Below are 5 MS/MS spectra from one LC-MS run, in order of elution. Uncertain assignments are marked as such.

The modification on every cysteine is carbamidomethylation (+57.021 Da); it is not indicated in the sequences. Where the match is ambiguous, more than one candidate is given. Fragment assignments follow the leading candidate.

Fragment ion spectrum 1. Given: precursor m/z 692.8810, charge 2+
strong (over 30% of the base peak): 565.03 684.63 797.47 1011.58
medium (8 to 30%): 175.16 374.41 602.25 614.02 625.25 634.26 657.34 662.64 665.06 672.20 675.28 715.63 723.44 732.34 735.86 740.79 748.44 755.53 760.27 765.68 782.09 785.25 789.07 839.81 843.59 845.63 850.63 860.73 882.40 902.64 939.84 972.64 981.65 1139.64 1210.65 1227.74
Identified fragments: -
Match: unknown

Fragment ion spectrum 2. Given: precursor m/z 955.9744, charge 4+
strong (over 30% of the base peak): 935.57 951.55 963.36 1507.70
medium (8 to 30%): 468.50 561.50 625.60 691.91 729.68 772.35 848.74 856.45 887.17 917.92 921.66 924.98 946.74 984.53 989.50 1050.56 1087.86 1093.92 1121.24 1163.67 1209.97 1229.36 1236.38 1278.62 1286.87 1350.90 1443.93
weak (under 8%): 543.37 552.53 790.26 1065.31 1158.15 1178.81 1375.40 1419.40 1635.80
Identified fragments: -
Match: none found

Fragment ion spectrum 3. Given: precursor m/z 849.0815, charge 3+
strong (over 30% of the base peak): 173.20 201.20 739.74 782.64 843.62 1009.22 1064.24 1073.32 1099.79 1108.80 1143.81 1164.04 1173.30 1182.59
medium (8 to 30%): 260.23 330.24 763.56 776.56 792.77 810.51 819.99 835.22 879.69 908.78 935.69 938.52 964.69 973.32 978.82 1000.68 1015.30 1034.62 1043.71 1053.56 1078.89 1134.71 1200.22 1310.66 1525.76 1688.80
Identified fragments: -
Match: not identified

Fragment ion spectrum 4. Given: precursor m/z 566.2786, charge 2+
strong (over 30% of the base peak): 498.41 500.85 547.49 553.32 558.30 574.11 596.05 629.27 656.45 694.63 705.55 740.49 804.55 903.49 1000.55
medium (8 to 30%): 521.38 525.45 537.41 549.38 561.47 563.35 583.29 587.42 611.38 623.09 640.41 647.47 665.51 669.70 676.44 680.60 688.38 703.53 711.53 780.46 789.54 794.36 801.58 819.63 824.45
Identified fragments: y4 = 498.41 | y8(2+) = 500.85 | b4 = 521.38 | y5 = 611.38 | y6 = 740.49 | y7 = 903.49 | y8 = 1000.55
Match: MPYEIPEPR - strong, 90%
Calculated mass: 1130.5430 Da
Precursor error: -0.3 ppm
Backbone bonds with an ion: 5 of 8

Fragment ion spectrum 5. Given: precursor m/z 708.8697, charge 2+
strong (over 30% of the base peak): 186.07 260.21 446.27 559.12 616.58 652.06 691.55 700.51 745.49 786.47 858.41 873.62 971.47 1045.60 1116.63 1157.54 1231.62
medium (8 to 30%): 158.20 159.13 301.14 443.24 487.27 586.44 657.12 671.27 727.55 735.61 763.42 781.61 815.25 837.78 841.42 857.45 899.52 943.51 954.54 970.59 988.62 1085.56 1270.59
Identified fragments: -
Match: unassigned

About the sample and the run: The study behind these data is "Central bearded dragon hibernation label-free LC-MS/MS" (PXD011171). The sample originates from Pogona vitticeps. The study profiles transcriptome and proteome changes across the hibernation season in a reptile, the central bearded dragon. Brain, heart and skeletal muscle were taken from three male animals per time point; proteomics compared late hibernation with 2 months post-arousal using label-free quantification. Protein digestion was performed with trypsin. MS used: Orbitrap Fusion Lumos. Low-resolution MS/MS; allow 0.5 m/z on fragment masses.